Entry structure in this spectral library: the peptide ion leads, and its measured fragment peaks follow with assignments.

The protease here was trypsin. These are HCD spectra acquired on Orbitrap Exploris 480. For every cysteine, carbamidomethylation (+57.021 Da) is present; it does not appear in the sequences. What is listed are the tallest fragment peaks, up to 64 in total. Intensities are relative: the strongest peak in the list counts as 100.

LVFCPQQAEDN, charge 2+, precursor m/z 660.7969
110.071 <17>
115.086 <14>
115.553 <10>
120.081 <63> [imm F]
129.102 <27>
130.086 <11>
131.081 <14>
131.117 <10>
133.043 <18> [imm C(cam)]
133.060 <49> [y1]
136.076 <28>
147.113 <10>
159.076 <16>
165.102 <21>
175.119 <17>
185.056 <20>
185.129 <10>
185.164 <47> [a2]
201.087 <13>
213.051 <10>
213.159 <55> [b2]
226.118 <32>
228.134 <12>
230.077 <24> [y2-H2O]
231.061 <35> [y2-NH3]
231.099 <9>
235.093 <17>
240.097 <9>
242.151 <10>
248.087 <100> [y2]
249.160 <9>
258.090 <14>
263.088 <10>
290.117 <22>
308.105 <21>
311.134 <9> [internal QAE-H2O]
311.173 <9>
324.081 <17>
329.145 <10> [internal QAE]
342.093 <20>
354.177 <66> [internal PQQ]
357.249 <37>
359.119 <29> [y3-H2O]
360.226 <18> [b3]
361.181 <11>
373.187 <11>
377.129 <17> [y3]
425.213 <21> [internal PQQA]
444.228 <9>
448.165 <14> [y4]
472.277 <11>
496.244 <9>
520.261 <13> [b4]
532.288 <9>
554.257 <15> [internal PQQAE]
672.395 <15>
714.288 <10>
783.423 <17>
785.450 <9>
800.452 <12>
801.337 <22> [y7]
873.426 <13> [b7]
899.516 <24>
1102.458 <10>
Confidence: almost certain, 99%